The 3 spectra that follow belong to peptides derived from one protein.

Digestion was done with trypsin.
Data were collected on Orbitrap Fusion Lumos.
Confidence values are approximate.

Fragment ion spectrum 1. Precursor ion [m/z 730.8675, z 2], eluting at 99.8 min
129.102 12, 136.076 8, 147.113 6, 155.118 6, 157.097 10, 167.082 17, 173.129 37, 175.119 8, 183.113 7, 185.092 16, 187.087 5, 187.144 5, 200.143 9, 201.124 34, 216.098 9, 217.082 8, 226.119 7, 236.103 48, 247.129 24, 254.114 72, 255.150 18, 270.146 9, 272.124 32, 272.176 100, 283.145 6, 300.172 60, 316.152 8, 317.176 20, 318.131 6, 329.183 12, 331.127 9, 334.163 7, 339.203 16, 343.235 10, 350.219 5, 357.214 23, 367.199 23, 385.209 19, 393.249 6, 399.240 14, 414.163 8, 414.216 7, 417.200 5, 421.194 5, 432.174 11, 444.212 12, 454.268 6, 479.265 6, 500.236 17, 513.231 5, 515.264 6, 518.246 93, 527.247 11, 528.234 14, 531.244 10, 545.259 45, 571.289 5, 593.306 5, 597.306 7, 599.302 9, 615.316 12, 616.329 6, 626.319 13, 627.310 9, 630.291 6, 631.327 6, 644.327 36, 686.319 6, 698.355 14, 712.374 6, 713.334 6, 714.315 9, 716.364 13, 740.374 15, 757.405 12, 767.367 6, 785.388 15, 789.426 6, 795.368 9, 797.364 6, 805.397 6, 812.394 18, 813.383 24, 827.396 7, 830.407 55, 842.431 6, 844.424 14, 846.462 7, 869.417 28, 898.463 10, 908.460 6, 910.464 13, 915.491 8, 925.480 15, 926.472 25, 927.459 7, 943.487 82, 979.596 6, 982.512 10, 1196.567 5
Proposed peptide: WIVTDTNLPSSID [99%]
Peaks accounted for:
247.129	y2
254.114	PSS-H2O internal
272.124	PSS internal
272.176	a2
300.172	b2
316.152	y3-H2O
318.131	TDT internal
329.183	TNL internal
331.127	DTN internal
334.163	y3
385.209	LPSS internal
399.240	b3
417.200	VTDT internal
421.194	y4
432.174	TDTN internal
444.212	DTNL internal
500.236	y5-H2O
518.246	y5
597.306	b5-H2O
615.316	b5
631.327	y6
698.355	b6-H2O
716.364	b6
812.394	b7-H2O
813.383	b7-NH3
830.407	b7
915.491	a8
925.480	b8-H2O
926.472	b8-NH3
943.487	b8

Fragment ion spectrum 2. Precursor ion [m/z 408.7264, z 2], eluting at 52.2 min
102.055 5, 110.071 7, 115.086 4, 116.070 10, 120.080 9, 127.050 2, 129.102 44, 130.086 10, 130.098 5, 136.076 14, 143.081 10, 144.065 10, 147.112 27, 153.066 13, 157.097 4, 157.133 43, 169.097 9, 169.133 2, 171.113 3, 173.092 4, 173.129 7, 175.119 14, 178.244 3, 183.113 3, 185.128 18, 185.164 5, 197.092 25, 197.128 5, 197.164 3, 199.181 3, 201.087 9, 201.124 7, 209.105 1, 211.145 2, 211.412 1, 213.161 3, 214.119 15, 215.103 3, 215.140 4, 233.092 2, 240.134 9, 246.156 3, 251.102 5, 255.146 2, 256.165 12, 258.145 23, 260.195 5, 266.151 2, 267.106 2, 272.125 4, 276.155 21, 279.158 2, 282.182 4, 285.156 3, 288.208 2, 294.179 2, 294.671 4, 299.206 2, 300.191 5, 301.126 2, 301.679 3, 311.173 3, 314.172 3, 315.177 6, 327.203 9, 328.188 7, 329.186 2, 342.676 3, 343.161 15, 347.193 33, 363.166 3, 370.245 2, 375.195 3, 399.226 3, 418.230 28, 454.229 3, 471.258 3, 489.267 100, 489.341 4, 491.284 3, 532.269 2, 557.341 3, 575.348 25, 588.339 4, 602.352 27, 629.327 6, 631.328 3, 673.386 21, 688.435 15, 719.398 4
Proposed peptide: (ac)-TAIAAAEK [99%]
Peaks accounted for:
102.055	imm. E
115.086	AA-CO internal
116.070	a1
129.102	y1-H2O
130.086	y1-NH3
143.081	AA internal
144.065	b1
147.112	y1
157.133	AI-CO internal
173.092	AE-CO internal
185.128	AI internal
197.092	b2-H2O
201.087	AE internal
214.119	AAA internal
215.103	b2
256.165	AIA internal
258.145	y2-H2O
272.125	AAE internal
276.155	y2
300.191	a3
301.679	y6++
327.203	AIAA internal
328.188	b3
329.186	y3-H2O
343.161	AAAE internal
347.193	y3
399.226	b4
418.230	y4
471.258	y5-H2O
489.267	y5
602.352	y6
673.386	y7

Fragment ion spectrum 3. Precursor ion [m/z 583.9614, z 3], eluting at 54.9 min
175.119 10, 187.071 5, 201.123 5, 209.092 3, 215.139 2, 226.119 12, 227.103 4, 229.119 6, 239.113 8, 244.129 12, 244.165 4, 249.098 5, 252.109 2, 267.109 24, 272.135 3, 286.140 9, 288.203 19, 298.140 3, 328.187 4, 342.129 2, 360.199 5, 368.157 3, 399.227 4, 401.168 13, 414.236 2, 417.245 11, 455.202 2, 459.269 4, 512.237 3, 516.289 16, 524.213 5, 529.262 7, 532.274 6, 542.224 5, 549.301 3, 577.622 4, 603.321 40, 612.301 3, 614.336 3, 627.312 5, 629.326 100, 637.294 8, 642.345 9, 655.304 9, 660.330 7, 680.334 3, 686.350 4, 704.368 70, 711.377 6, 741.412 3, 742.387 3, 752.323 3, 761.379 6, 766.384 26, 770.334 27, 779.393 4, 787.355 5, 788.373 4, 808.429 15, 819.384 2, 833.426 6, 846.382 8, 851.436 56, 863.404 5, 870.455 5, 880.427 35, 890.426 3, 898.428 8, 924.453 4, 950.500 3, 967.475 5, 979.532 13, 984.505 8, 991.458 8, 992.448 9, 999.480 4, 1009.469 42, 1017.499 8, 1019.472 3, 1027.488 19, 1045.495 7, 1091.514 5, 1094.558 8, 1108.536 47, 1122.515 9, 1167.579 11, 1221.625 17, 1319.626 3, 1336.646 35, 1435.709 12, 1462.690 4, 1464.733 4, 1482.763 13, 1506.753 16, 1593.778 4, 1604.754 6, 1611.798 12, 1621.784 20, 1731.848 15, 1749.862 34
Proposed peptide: KDAVDIVENHPDEIR [99%]
Peaks accounted for:
175.119	y1
187.071	DA internal
201.123	DI-CO internal
226.119	b2-H2O
227.103	b2-NH3
229.119	DI internal
244.129	b2
252.109	NH internal
286.140	DAV internal
288.203	y2
298.140	b3-NH3
328.187	VDI internal
342.129	PDE internal
399.227	AVDI internal
401.168	DAVD internal
414.236	b4
417.245	y3
512.237	b5-NH3
529.262	b5
532.274	y4
612.301	y5-NH3
629.326	y5
642.345	b6
741.412	b7
766.384	y6
863.404	y7-NH3
870.455	b8
880.427	y7
967.475	b9-NH3
984.505	b9
991.458	y8-H2O
992.448	y8-NH3
1009.469	y8
1091.514	y9-NH3
1108.536	y9
1221.625	y10
1319.626	y11-NH3
1336.646	y11
1435.709	y12
1462.690	b13
1506.753	y13
1604.754	y14-NH3
1621.784	y14
Apparently also in the isolation window: HETSSLDKFTSGVANR (3+), giving b2 267.109, y3 360.199, b3 368.157, y4 459.269, y5 516.289, b5 542.224, y6 603.321, b6 655.304, y7 704.368, b7 770.334, y8 851.436, b8 898.428, y9 979.532, b9 1045.495, y10 1094.558, y14 1482.763, y15 1611.798

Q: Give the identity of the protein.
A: Uncharacterized protein (g.31530, A0A1B6GWY4, Cuerna arida).

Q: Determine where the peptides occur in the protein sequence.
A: TAIAAAEK (2-9), KDAVDIVENHPDEIR (77-91), WIVTDTNLPSSID (592-604).

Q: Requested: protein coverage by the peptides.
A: The peptides cover 36 of the 604 residues, i.e. 6%.